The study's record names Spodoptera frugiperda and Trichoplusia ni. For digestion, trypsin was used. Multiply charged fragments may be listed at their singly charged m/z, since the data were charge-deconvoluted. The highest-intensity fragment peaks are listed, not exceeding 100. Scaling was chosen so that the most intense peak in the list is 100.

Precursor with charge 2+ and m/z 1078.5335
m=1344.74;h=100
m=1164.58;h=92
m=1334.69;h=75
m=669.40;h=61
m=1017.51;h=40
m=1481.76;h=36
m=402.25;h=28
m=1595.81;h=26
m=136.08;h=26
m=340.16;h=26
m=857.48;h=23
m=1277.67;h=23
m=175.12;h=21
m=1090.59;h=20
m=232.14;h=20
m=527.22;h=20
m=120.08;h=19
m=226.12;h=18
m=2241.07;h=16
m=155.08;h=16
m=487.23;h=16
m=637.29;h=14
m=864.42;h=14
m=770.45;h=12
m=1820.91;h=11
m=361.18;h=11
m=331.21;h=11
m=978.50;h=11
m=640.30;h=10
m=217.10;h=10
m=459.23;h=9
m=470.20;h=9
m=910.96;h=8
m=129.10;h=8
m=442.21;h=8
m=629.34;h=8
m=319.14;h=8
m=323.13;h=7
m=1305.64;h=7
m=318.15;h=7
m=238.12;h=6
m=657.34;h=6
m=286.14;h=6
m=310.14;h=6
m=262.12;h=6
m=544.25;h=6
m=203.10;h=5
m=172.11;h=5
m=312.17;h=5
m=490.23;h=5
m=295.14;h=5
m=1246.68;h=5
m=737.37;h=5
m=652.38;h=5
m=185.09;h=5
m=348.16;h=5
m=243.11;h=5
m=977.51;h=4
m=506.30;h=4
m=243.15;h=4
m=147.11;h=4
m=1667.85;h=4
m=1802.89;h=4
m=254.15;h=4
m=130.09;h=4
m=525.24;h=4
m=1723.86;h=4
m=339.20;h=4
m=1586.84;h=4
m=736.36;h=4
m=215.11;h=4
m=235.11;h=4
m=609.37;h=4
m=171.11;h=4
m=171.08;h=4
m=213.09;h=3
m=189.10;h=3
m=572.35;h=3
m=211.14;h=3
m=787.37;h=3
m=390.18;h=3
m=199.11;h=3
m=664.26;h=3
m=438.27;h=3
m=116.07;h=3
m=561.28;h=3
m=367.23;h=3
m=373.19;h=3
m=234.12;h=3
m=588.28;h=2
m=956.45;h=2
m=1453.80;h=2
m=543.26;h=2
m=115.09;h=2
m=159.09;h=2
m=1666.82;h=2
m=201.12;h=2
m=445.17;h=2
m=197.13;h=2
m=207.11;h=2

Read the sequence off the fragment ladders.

Precursor neutral mass is 2155.052 Da (m/z 1078.5335, charge state 2+).

From the C-terminus, the y series, with water plus one proton (19.018) as its origin:
y1 175.12: +156.10 = R
y2 232.14: +57.02 = G
y3 331.21: +99.07 = V
y4 402.25: +71.04 = A
y6 572.35: +170.10 = possibly A + V, or G + L/I (order not shown)
y7 669.40: +97.05 = P
y8 770.45: +101.05 = T
y9 857.48: +87.03 = S
y10 1017.51: +160.03 = C(+57.02)
y11 1164.58: +147.07 = F
y12 1277.67: +113.09 = L/I
y13 1334.69: +57.02 = G
y14 1481.76: +147.07 = F
y15 1595.81: +114.05 = N
y? 1723.86: +128.05 = possibly Q, or A + G (order not shown)
y? 1820.91: +97.05 = P
Taking the last y ion from MH+ leaves 335.15 = a gap, not read here

Start at 1.007 (a proton) and follow the b series from the N-terminus:
b2 235.11: +234.10 = possibly A + Y, or F + S, or H + P (order not shown)
b? 490.23: +255.12 = a gap, not read here

The complement of y 1820.91 lies 101.05 from b 235.11: T
The complement of y 1723.86 lies 57.02 from b 490.23: G
The complement of y 1595.81 lies 71.03 from b 490.23: A

So far the sequence reads <234.10>TPGANFGLFC[+57.0215]STP<170.10>AVGR, with masses in place of the unread parts. L is written for L/I.

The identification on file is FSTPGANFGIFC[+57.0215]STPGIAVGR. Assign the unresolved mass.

- FS: calculated 234.100, observed 234.10
- GI: calculated 170.106, observed 170.10
Its calculated mass is 2155.052 Da, and the precursor gives 2155.052.

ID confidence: 99%
What each peak is: y1 175.12; y2 232.14; y3 331.21; y4 402.25; y6 572.35; y7 669.40; y8 770.45; y9 857.48; y10 1017.51; y11 1164.58; y12 1277.67; y13 1334.69; y14 1481.76; y15 1595.81; y16 1666.82; y17 1723.86; y18 1820.91; y18 2+ 910.96; b2 235.11; b5 490.23; y2-NH3 215.11; y7-NH3 652.38; y18-H2O 1802.89; b2-H2O 217.10; b3-H2O 318.15; b6-H2O 543.26; a2 207.11; internal PG 155.08; internal GI 171.11; internal TP 199.11; internal PGA 226.12; internal NF-CO 234.12; internal GAN 243.11; internal NF 262.12; internal STP 286.14; internal NFG 319.14; internal PGIA 339.20; internal PGAN 340.16; internal GANF 390.18; internal PGIAV 438.27; internal PGANF 487.23; internal PGANFG 544.25; imm F 120.08